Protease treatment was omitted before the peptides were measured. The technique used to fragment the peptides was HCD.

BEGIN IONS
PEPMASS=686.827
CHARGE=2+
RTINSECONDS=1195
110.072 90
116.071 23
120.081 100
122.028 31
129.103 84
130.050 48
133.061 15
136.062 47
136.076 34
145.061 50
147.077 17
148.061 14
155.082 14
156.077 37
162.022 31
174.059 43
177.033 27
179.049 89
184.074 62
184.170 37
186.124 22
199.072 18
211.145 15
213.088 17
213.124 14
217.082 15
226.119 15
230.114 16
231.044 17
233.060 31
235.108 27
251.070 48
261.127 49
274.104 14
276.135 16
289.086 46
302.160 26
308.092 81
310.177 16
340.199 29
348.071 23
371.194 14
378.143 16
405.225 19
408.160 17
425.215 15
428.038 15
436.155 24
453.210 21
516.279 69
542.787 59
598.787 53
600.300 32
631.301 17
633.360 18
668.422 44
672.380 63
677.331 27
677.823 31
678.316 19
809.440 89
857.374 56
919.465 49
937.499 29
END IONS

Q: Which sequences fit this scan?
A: [Acetyl]-MDFQHRPGGKTG - firm

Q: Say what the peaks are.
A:
- imm(H), 110.072
- imm(F), 120.081
- b1, 174.059
- b2, 289.086
- internal PGGK, 340.199
- y8++, 405.225
- a3, 408.160
- b3, 436.155
- y6, 516.279
- y10++, 542.787
- b10++, 598.787
- y11++, 600.300
- y7, 672.380
- precursor-H2O++, 677.823
- precursor-NH3++, 678.316
- y8, 809.440
- b6, 857.374
- y9, 937.499

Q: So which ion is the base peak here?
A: What appears at m/z 120.081 is imm(F), namely the immonium ion of phenylalanine.

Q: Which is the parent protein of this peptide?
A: Splicing factor 3A subunit 2 (Sf3a2, Q62203), residues 1 to 12.

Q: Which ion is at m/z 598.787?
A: m/z 598.787 is identified as b10++, representing the first 10 residues (MDFQHRPGGK), charge 2+.